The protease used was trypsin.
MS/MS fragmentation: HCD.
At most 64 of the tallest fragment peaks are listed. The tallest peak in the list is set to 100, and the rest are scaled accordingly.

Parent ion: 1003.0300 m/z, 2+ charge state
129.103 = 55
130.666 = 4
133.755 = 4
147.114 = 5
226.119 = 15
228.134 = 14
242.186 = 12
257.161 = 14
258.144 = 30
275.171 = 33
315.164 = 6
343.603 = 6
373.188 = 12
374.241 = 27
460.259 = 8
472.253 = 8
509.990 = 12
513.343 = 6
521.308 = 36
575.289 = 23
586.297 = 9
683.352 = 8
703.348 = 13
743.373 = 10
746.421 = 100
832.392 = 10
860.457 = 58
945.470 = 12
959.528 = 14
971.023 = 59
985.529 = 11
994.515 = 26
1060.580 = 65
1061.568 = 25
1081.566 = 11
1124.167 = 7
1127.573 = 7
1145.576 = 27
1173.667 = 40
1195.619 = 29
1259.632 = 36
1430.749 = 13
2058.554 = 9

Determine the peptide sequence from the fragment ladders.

The precursor's neutral mass is 2004.045 Da, given m/z 1003.0300 and charge 2+.

Reading from the C-terminal end, the y series starts at water plus a proton (19.018):
y1 147.114: +128.096 = K
y2 275.171: +128.057 = Q
y3 374.241: +99.070 = V
y4 521.308: +147.067 = F
y6 746.421: +225.113 = a gap that may be P + Q (this step gives no order)
y7 860.457: +114.036 = N
y8 959.528: +99.071 = V
y9 1060.580: +101.052 = T
y10 1173.667: +113.087 = L/I
y12 1430.749: +257.082 = a gap that may be C(+57.02) + P, or E + Q (this step gives no order)
Subtract the last y ion from the whole peptide (MH+): 574.30 = an open gap

b ladder, read from the N-terminal end, beginning with a proton (1.007):
b2 242.186: +241.179 = a gap that may be K + L/I (this step gives no order)
b4 460.259: +218.073 = a gap that may be A + M(+15.99), or M + S (this step gives no order)
b5 575.289: +115.030 = D
b6 703.348: +128.059 = Q
b7 832.392: +129.044 = E
b8 945.470: +113.078 = L/I
b10 1145.576: +200.106 = a gap that may be L/I + S, or T + V (this step gives no order)
b11 1259.632: +114.056 = N

Putting the steps together: <241.179><218.073>DQELTVN<225.113>FVQK. This is not a full sequence. L is written for L/I.

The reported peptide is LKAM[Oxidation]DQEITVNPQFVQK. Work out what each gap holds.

- LK: calculated 241.179, observed 241.179
- AM[Oxidation]: calculated 218.073, observed 218.073
- PQ: calculated 225.111, observed 225.113
The whole peptide comes to 2004.035 Da, against 2004.045 measured.

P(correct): 0.99
Annotation: 147.114 -> y1, 275.171 -> y2, 374.241 -> y3, 521.308 -> y4, 746.421 -> y6, 860.457 -> y7, 959.528 -> y8, 1060.580 -> y9, 1173.667 -> y10, 1430.749 -> y12, 242.186 -> b2, 460.259 -> b4, 575.289 -> b5, 703.348 -> b6, 832.392 -> b7, 945.470 -> b8, 1145.576 -> b10, 1259.632 -> b11, 129.103 -> y1-H2O, 257.161 -> y2-H2O, 258.144 -> y2-NH3, 1127.573 -> b10-H2O, 971.023 -> parent-CH4SO(2+), 994.515 -> parent-NH3(2+), 226.119 -> internal PQ, 228.134 -> internal VQ, 315.164 -> internal TVN, 373.188 -> internal PQF, 472.253 -> internal PQFV